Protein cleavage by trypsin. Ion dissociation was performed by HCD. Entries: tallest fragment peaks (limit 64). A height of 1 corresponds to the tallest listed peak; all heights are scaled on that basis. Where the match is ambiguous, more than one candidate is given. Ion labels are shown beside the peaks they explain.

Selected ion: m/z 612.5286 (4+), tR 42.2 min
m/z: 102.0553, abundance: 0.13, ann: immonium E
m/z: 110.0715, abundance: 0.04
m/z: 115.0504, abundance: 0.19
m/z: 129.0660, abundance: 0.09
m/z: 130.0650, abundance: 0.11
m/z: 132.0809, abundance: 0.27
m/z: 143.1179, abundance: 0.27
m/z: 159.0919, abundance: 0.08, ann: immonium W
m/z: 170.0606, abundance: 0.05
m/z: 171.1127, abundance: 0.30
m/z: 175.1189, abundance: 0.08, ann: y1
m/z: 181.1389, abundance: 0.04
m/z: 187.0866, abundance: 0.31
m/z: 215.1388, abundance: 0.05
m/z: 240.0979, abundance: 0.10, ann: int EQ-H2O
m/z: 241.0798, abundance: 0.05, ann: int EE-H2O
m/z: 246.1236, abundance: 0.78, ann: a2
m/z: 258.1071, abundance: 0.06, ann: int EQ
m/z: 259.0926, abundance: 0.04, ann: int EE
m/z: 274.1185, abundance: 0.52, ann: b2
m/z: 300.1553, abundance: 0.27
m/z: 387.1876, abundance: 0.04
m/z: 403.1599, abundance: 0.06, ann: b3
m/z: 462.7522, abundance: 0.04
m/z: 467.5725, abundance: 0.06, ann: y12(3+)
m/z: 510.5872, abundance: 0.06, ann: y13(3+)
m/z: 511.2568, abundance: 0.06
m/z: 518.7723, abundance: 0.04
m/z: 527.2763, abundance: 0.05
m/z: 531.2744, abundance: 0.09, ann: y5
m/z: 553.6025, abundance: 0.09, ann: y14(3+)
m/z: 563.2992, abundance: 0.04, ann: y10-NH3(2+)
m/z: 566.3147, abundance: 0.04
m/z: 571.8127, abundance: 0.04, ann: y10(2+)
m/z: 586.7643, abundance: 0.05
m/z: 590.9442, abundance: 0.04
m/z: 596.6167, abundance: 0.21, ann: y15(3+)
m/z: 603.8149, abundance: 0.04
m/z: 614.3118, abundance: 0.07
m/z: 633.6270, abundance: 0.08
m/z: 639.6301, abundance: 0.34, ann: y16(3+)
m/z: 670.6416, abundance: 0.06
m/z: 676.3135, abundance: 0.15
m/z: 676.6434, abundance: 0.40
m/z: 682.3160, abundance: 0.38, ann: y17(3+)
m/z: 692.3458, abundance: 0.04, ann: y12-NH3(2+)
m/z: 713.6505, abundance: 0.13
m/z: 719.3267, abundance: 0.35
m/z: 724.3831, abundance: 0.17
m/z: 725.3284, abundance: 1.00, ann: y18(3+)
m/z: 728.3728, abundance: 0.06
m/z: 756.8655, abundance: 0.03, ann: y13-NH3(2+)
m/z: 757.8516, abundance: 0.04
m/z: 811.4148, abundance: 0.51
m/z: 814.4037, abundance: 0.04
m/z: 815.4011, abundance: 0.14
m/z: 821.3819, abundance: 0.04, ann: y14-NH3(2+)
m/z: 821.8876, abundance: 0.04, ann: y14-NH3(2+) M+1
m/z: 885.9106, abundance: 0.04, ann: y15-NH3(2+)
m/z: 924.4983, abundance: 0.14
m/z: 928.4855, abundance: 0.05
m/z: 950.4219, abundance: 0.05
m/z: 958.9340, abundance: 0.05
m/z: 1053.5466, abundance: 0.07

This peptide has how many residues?
Its length is 20 residues.

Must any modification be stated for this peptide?
Negative.

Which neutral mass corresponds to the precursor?
2446.085 Da, calculated as (m/z − 1.00728) × 4.

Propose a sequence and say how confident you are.
1) SWEQEEEEEEVRAREPGMAR, 99%

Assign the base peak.
It is y18(3+) at m/z 725.3284: the last 18 residues (EQEEEEEEVRAREPGMAR), charge 3+.

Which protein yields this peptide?
Apolipoprotein B receptor (APOBR, Q0VD83), residues 175 to 194.